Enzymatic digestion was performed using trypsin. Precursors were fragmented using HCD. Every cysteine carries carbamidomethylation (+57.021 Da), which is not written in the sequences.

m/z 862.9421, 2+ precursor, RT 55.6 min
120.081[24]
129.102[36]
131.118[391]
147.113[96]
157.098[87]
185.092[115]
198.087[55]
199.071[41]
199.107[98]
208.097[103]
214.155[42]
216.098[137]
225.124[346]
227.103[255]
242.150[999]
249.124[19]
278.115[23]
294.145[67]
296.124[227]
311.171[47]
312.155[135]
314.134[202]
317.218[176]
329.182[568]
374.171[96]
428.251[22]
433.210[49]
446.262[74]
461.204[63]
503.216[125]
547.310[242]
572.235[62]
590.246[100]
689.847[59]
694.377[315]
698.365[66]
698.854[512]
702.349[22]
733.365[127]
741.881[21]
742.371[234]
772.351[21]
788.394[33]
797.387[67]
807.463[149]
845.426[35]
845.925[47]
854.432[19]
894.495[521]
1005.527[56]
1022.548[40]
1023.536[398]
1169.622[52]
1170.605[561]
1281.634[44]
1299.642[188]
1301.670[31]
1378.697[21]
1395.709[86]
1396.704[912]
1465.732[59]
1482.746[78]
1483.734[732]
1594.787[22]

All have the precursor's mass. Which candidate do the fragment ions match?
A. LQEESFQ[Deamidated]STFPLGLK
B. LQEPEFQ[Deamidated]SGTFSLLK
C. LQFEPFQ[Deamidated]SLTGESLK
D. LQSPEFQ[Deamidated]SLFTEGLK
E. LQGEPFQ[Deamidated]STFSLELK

Option: D; peptide: LQSPEFQ[Deamidated]SLFTEGLK. Matched b and y fragment ions: 5 for A, 4 for B, 4 for C, 17 for D and 4 for E.

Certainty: 99%
Identified fragments: 120.08 = imm F, 129.10 = y1-H2O, 147.11 = y1, 157.10 = SP-CO internal, 185.09 = SP internal, 198.09 = QS-H2O internal, 199.11 = PE-CO internal, 214.16 = a2, 216.10 = QS internal, 225.12 = b2-NH3, 227.10 = PE internal, 242.15 = b2, 249.12 = FT internal, 296.12 = SPE-H2O internal, 311.17 = b3-H2O, 312.16 = b3-NH3, 314.13 = SPE internal, 317.22 = y3, 329.18 = b3, 374.17 = PEF internal, 428.25 = y4-H2O, 446.26 = y4, 461.20 = SPEF internal, 503.22 = PEFQ[Deamidated] internal, 547.31 = y5, 590.25 = PEFQ[Deamidated]S internal, 689.85 = y12-H2O 2+, 694.38 = y6, 698.85 = y12 2+, 702.35 = b6, 733.37 = y13-H2O 2+, 742.37 = y13 2+, 797.39 = y14-H2O 2+, 807.46 = y7, 854.43 = parent-NH3 2+, 894.50 = y8, 1005.53 = y9-H2O, 1023.54 = y9, 1170.61 = y10, 1281.63 = y11-H2O, 1299.64 = y11, 1378.70 = y12-H2O, 1396.70 = y12, 1465.73 = y13-H2O, 1483.73 = y13